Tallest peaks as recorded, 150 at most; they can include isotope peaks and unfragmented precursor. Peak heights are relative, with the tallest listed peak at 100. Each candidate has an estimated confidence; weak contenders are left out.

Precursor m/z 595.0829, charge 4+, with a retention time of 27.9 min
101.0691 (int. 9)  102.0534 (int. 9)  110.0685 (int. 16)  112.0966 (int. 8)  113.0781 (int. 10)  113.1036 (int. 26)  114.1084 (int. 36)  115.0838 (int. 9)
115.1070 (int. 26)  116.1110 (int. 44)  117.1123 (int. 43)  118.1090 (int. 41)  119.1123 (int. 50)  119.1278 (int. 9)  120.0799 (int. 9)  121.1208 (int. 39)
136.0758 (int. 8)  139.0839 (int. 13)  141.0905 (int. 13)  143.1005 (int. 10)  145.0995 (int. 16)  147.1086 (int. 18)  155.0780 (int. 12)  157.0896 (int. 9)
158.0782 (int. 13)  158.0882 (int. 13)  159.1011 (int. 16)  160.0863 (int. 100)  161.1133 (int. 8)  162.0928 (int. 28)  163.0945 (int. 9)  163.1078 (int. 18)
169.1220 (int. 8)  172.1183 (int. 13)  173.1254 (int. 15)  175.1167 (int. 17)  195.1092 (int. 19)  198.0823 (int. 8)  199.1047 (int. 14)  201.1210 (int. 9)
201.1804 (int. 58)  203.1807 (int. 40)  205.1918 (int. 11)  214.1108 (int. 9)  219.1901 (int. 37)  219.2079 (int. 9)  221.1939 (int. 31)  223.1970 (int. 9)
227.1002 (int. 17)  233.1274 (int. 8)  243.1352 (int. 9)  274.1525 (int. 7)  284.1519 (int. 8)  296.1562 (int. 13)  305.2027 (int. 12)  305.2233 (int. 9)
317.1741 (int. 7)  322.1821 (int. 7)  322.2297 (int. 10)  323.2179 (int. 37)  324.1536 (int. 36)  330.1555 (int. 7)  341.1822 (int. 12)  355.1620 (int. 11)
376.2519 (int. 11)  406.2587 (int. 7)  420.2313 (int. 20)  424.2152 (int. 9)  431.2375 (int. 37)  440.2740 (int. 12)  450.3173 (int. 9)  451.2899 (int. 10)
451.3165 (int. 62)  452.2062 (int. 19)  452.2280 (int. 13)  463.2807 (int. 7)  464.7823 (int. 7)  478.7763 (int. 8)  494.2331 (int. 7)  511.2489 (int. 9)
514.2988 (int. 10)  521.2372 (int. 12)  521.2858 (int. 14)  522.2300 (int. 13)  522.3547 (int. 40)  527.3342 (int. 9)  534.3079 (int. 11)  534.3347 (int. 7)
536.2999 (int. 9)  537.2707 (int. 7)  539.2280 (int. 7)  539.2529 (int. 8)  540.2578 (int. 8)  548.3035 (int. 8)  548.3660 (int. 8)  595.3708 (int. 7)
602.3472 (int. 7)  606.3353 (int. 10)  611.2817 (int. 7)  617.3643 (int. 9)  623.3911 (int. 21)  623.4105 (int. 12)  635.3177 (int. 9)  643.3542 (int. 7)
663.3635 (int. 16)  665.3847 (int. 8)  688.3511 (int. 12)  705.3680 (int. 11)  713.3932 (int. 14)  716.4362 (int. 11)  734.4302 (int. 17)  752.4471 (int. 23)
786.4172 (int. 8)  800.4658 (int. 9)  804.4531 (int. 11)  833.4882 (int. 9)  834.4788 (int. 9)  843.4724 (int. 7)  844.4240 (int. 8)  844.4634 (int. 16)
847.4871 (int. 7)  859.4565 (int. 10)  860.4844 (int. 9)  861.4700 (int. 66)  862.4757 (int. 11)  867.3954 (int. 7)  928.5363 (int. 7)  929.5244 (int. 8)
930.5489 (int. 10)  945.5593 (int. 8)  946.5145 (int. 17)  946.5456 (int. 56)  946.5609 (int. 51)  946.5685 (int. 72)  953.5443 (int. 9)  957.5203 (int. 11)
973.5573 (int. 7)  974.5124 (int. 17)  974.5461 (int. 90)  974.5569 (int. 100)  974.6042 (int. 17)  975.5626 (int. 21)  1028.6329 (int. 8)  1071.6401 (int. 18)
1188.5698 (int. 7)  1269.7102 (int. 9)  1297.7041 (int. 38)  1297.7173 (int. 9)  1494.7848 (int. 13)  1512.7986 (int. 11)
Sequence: [iTRAQ8plex]-DREVGIPPEQSLETAK[iTRAQ8plex] (99%)
Chemical formula: C89[13C]14H173N27[15N]2O34; Mass error: -3.6 ppm; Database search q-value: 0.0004; Species: Mus musculus; Precursor neutral mass: 2376.302 Da; Order not fixed by the main ion series: R2-V4, P8-E9
Interpreted peaks: 451.3165 y1 +K[iTRAQ8plex] | 522.3547 y2 +A | 623.4105 y3 +T | 752.4471 y4 +E | 420.2313 b1 +[iTRAQ8plex]-D | 804.4531 b4 +REV | 861.4700 b5 +G | 431.2375 b5++ | 974.5569 b6 +I | 536.2999 b7++ +P | 1297.7041 b9 +PE | 713.3932 b10++ +Q | 1512.7986 b11 +S | 734.4302 y4-H2O | 688.3511 b3-NH3 | 843.4724 b5-H2O | 957.5203 b6-NH3 | 478.7763 b6-H2O++ | 1494.7848 b11-H2O | 946.5609 a6 | 1269.7102 a9 | 324.1536 int(PPE) | 355.1620 int(PEQ) | 102.0534 imm E | 113.1036 reporter | 114.1084 reporter | 115.1070 reporter | 116.1110 reporter | 117.1123 reporter | 118.1090 reporter | 119.1123 reporter | 121.1208 reporter | 862.4757 b5 13C | 975.5626 b6 13C

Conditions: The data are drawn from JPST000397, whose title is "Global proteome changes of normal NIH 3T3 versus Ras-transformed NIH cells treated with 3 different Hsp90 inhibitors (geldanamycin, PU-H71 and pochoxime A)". The sample was obtained from Mus musculus. Sample details: material: cultured fibroblast cells; time: 24 h treatment; medium: DMEM with 10% fetal bovine serum; mixed in run: normal NIH-3T3 and Ras-transformed NIH-3T3 cells treated with vehicle (DMSO), geldanamycin, PU-H71 or pochoxime A. For digestion, trypsin was used. The instrument was TripleTOF 5600.